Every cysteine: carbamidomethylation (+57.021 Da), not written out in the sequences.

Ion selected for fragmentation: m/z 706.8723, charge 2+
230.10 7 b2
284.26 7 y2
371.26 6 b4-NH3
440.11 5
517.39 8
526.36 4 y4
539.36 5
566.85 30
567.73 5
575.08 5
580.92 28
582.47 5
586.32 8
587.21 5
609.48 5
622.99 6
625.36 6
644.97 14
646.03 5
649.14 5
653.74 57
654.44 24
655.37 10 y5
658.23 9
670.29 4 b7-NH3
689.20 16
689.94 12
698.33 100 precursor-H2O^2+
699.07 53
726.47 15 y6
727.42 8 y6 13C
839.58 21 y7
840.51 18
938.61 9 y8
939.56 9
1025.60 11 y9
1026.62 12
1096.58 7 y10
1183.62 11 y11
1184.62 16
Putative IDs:
1. QTSASVLAEELHK	firm
Mods: none
Calculated mass: 1411.7307 Da
Precursor error: -0.5 ppm
Cleavages seen: 9 of 12
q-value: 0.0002
Source protein: Kinectin (KTN1, Q86UP2)
Position in protein: 595-607
Protein's organism: Homo sapiens
Precursor neutral mass: 1411.730 Da
Residues the ladder does not order: Q1-T2, E10-L11, H12-K13

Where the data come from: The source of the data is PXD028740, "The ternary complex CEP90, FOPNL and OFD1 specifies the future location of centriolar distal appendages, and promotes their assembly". Sample organism: Homo sapiens. Experimental condition: strain: HEK293 Flp-In T-REx; material: centrosome-nucleus complexes; extract: streptavidin pull-down (BioID). Proteolysis: trypsin. MS instrument: Orbitrap Fusion | fragmentation: CID. MS2 resolution: low (0.5 m/z tolerance).